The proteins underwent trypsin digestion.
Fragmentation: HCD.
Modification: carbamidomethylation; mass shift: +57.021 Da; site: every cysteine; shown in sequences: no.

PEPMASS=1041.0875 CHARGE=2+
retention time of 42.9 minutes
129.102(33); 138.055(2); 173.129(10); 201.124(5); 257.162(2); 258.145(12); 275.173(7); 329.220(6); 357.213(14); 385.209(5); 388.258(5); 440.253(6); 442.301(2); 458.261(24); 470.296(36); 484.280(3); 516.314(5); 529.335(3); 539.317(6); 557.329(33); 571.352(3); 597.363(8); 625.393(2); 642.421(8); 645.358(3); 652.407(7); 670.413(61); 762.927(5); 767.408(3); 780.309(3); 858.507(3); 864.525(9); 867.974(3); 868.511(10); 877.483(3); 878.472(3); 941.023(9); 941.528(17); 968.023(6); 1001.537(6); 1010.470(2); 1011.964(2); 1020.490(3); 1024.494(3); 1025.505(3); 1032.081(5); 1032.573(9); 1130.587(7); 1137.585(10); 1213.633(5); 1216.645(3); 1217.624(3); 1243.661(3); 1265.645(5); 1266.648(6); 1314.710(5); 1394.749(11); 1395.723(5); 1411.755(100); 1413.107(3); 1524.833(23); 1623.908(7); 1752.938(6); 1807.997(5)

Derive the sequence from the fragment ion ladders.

The precursor at m/z 1041.0875 with charge 2+ has a neutral mass of 2080.160 Da.

y series, reading in from the C-terminus, initial value water plus a proton (19.018):
y2 275.173: +256.155 = a gap, perhaps K + Q
y3 388.258: +113.085 = L/I
y4 516.314: +128.056 = Q
y5 645.358: +129.044 = E
y ion 1001.537: +356.179 = unidentified residues
y ion 1130.587: +129.050 = E
y ion 1243.661: +113.074 = L/I
y ion 1314.710: +71.049 = A
y ion 1411.755: +97.045 = P
y ion 1524.833: +113.078 = L/I
y ion 1623.908: +99.075 = V
y ion 1752.938: +129.030 = E
Whole peptide (MH+) minus the last y ion: 328.23 = unidentified residues

b series, read from the N-terminus, beginning at a proton (1.007):
b2 201.124: +200.117 = a gap, perhaps L/I + S, or T + V
b3 329.220: +128.096 = K
b4 458.261: +129.041 = E
b5 557.329: +99.068 = V
b6 670.413: +113.084 = L/I

Sequence with mass gaps: [200.117 Da]KEVLPALE[356.179 Da]EQL[256.155 Da]. L stands for leucine or isoleucine, which have the same mass.

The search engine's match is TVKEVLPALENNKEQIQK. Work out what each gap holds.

200.117 Da is TV, whose residues add up to 200.116.
356.179 Da is NNK, whose residues add up to 356.181.
256.155 Da is QK, whose residues add up to 256.154.
Whole peptide: calculated 2080.153 Da, measured 2080.160.

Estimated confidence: high, 99%
Peak labels: 129.102 is y(1)-H2O, 173.129 is a(2), 201.124 is b(2), 257.162 is y(2)-H2O, 258.145 is y(2)-NH3, 275.173 is y(2), 329.220 is b(3), 357.213 is int. VKE, 388.258 is y(3), 440.253 is b(4)-H2O, 458.261 is b(4), 470.296 is int. KEVL, 516.314 is y(4), 529.335 is a(5), 539.317 is b(5)-H2O, 557.329 is b(5), 642.421 is a(6), 645.358 is y(5), 652.407 is b(6)-H2O, 670.413 is b(6), 762.927 is y(13)++, 867.974 is y(15)-H2O++, 941.023 is y(16)++, 941.528 is y(16)++ M+1, 968.023 is b(17)++, 1001.537 is y(8), 1032.081 is parent-H2O++, 1032.573 is parent-NH3++, 1130.587 is y(9), 1243.661 is y(10), 1314.710 is y(11), 1394.749 is y(12)-NH3, 1411.755 is y(12), 1524.833 is y(13), 1623.908 is y(14), 1752.938 is y(15)